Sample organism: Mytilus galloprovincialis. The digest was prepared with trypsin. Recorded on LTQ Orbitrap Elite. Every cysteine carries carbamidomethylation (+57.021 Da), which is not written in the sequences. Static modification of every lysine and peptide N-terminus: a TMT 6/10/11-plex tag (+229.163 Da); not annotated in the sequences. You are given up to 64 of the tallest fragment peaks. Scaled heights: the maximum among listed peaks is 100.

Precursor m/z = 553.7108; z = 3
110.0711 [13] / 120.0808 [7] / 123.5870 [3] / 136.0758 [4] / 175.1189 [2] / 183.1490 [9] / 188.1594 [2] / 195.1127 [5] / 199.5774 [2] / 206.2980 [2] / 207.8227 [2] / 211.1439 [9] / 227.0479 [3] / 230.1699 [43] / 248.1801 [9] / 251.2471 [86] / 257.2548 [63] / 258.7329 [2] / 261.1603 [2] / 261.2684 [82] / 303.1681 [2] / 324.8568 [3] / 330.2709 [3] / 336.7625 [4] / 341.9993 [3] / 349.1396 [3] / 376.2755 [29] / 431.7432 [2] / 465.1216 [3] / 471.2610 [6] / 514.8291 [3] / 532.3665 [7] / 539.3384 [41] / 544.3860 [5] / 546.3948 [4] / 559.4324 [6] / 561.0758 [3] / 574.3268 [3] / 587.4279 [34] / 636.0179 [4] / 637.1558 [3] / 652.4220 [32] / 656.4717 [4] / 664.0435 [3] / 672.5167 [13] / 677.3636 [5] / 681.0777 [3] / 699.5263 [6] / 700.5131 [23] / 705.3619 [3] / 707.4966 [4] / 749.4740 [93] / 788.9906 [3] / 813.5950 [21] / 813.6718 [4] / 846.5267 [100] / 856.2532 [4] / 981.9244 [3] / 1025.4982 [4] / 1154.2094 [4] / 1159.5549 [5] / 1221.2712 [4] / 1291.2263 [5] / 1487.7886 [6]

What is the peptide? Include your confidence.
KIIPPLYK (high, 99%)

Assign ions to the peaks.
y5 846.5267; y4 749.4740; cleaved tag 230.1699; y2 539.3384; b1 587.4279; y3 652.4220; y1 376.2755; b2 700.5131; b3 813.5950; a2 672.5167; int(IP-28) 183.1490; int(IP) 211.1439; a1 559.4324; int(PPLY) 471.2610; int(PP) 195.1127; imm(Y) 136.0758

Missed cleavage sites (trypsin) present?
1 found, after K1.

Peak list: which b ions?
b1, b2 and b3.